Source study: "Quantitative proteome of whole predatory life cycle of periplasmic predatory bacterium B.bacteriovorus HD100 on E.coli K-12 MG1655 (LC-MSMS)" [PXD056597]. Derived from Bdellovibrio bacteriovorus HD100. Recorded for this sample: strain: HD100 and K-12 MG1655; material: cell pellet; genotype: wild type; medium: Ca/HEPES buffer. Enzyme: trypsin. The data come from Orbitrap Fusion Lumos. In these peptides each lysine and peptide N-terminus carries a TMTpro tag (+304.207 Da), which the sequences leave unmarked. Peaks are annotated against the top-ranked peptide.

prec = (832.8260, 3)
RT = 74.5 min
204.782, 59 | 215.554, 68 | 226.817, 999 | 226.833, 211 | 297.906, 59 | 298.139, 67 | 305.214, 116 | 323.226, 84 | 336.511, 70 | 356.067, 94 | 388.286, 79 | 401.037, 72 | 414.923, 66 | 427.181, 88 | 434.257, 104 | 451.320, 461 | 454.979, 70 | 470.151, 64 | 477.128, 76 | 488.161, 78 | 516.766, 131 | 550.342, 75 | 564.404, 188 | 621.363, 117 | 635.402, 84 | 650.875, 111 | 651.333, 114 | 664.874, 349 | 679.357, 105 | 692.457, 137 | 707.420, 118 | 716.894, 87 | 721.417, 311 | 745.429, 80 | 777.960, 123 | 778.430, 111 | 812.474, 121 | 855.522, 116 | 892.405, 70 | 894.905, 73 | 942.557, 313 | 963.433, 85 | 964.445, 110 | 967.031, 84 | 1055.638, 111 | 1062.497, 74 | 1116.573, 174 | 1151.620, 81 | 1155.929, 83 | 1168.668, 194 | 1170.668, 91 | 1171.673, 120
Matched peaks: y1 +K (451.32), y2 +L (564.40), y3 +Q (692.46), y4 +Y (855.52), y5 +S (942.56), y6 +L (1055.64), b1 +E (434.26), b5++ (621.36), b6++ +S (664.87), b7++ +L (721.42), b8++ +L (777.96), b11++ +SYQ (967.03), b9-H2O++ (812.47), intact tag (305.21)
First choice: EKFNNSLLSYQLK
Estimated confidence: 99%
Mods: only the fixed ones
Monoisotopic mass: 2495.4569 Da
Share of listed intensity explained: 37%
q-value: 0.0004
Protein: Outer membrane lipoprotein BamD-like domain-containing protein (Bd2102, Q6MLB2)
Measured neutral mass: 2495.456 Da